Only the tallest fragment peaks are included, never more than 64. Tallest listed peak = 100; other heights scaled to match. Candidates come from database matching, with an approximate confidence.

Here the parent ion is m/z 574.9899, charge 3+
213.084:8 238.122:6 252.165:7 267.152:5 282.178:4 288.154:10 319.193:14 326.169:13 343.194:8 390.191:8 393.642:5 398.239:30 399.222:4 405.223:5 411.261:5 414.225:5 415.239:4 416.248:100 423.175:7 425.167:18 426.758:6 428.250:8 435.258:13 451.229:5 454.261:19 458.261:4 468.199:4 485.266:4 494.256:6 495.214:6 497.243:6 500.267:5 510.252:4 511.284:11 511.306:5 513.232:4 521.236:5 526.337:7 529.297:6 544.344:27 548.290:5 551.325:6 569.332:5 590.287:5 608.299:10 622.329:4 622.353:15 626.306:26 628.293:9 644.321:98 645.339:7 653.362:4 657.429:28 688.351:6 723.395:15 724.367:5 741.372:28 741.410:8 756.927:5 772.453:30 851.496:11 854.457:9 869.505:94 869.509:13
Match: GKIETDPLPDIKPATK (very high, 99%)
Chemical formula: C77H131N19O25 | Calculated mass: 1721.9564 Da | Precursor error: -4.9 ppm | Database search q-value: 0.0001 | From protein: Complement C4 (c4, A0A6P6LD37) | Residues: 563-578
Matched peaks:
mz,ion
416.248,y4
644.321,b6
772.453,y7
398.239,y4-18
741.372,b7
657.429,y6
544.344,y5
626.306,b6-18
622.353,int(PDIKPA)
319.193,y3
869.509,y8
435.258,y8^2
326.169,int(DPL)
851.496,y8-18
511.284,b5-18
854.457,b8
213.084,int(DP)
428.250,b4
526.337,y5-18
529.297,b5
282.178,b3-17
399.222,y4-17

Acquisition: Protease: trypsin. MS/MS acquired on timsTOF Pro.